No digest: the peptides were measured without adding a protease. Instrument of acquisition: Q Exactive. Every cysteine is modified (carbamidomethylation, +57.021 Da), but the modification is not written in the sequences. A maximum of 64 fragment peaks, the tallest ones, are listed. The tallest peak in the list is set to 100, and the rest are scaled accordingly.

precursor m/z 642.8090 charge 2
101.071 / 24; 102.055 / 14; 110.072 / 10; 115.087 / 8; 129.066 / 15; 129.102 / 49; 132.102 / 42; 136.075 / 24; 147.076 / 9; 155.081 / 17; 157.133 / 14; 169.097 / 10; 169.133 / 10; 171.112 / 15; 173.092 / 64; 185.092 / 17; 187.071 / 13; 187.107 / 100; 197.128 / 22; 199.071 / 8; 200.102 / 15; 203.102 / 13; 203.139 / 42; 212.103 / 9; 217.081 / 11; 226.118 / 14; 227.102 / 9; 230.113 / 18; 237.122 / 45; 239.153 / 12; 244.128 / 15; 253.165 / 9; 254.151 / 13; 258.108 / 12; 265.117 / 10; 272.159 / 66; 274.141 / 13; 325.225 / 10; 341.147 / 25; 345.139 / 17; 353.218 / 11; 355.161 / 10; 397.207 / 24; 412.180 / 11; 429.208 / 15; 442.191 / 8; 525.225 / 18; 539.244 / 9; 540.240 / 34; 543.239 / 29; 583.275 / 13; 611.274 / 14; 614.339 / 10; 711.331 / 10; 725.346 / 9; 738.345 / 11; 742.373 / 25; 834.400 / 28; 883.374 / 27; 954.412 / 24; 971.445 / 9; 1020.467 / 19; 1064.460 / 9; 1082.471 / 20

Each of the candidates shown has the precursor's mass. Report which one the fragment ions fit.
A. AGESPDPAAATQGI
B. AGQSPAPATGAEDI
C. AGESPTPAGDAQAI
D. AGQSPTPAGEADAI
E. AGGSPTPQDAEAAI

Choice C (AGESPTPAGDAQAI).

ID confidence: 0.99
Peak annotations:
  101.071 a2
  102.055 immonium E
  129.066 b2
  132.102 y1
  203.139 y2
  226.118 internal PAG
  230.113 a3
  258.108 b3
  341.147 internal PAGD
  345.139 b4
  412.180 internal PAGDA
  442.191 b5
  525.225 b6-H2O
  539.244 internal PTPAGD
  540.240 internal PAGDAQ
  543.239 b6
  711.331 b8
  725.346 y8-NH3
  742.373 y8
  883.374 b10
  954.412 b11
  1064.460 b12-H2O
  1082.471 b12